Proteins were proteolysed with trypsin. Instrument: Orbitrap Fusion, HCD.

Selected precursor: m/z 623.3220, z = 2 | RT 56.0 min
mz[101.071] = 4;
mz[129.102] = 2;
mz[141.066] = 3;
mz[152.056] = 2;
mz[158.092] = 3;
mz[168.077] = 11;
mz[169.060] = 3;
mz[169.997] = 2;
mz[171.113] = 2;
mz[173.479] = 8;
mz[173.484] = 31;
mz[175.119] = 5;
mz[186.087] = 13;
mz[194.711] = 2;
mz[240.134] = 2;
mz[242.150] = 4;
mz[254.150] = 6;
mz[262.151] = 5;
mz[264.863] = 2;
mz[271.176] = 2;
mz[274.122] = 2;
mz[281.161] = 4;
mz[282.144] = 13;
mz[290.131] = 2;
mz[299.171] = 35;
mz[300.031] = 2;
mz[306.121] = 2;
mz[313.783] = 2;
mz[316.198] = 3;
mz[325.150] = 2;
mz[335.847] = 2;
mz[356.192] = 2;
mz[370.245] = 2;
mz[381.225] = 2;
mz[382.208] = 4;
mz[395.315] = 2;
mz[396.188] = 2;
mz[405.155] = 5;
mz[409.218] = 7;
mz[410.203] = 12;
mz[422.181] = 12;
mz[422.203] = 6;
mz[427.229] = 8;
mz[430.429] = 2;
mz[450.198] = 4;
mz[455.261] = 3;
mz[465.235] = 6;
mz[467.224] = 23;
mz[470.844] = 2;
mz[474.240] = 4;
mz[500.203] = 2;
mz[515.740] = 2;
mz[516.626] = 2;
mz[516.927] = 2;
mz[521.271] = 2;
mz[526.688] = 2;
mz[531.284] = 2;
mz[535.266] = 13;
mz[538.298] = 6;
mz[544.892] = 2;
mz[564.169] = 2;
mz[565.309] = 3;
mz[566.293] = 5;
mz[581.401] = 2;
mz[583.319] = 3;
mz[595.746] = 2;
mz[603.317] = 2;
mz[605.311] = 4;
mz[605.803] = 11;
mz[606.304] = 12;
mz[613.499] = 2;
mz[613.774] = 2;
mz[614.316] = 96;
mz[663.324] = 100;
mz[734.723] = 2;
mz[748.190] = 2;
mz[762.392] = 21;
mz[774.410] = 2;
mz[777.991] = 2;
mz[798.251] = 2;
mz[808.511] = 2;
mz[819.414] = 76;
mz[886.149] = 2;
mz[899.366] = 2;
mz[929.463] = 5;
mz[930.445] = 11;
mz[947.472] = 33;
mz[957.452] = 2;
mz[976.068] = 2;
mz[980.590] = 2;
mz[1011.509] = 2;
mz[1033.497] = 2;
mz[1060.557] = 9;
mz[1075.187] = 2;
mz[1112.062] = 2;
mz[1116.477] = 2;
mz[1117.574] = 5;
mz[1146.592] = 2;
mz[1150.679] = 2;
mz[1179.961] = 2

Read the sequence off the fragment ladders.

The precursor is at m/z 623.3220, its charge is 2+, and its neutral mass is 1244.629 Da.

y ions read from the C-terminal end; the starting point is water plus a proton (19.018):
y1 175.119: +156.101 = R
y2 262.151: +87.032 = S
y3 422.181: +160.030 = C(+57.02)
y4 535.266: +113.085 = L/I
y5 606.304: +71.038 = A
y6 663.324: +57.020 = G
y7 762.392: +99.068 = V
y8 819.414: +57.022 = G
y9 947.472: +128.058 = Q
y10 1060.557: +113.085 = L/I
y11 1117.574: +57.017 = G
From: last y ion; to: whole peptide (MH+); difference: 128.06 = Q

Stepping through the b ions from the N-terminus, beginning from a proton (1.007):
b2 186.087: +185.080 = a gap that may be A + N, or G + Q (this step gives no order)
b3 299.171: +113.084 = L/I
b4 427.229: +128.058 = Q
b ion 583.319: +156.090 = a gap that may be R, or G + V (this step gives no order)

Sequence matched: QGLQGVGAIC(cam)SR (theoretical mass 1244.630 Da). The masses do not tell L from I, so that choice is not read from the ladders.

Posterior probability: 0.99
Ion assignments:
- a1, 101.071
- a2, 158.092
- b2-H2O, 168.077
- b2-NH3, 169.060
- int. GL, 171.113
- y1, 175.119
- b2, 186.087
- int. LQ, 242.150
- y2, 262.151
- a3, 271.176
- int. IC(cam), 274.122
- b3-H2O, 281.161
- b3-NH3, 282.144
- b3, 299.171
- int. GLQG, 356.192
- y3-NH3, 405.155
- b4-H2O, 409.218
- y3, 422.181
- b4, 427.229
- y9-H2O(2+), 465.235
- b5-NH3, 467.224
- y9(2+), 474.240
- y4, 535.266
- b6-H2O, 565.309
- b6-NH3, 566.293
- b6, 583.319
- y5, 606.304
- precursor-H2O(2+), 614.316
- y6, 663.324
- y7, 762.392
- y8, 819.414
- y9-H2O, 929.463
- y9-NH3, 930.445
- y9, 947.472
- y10, 1060.557
- y11, 1117.574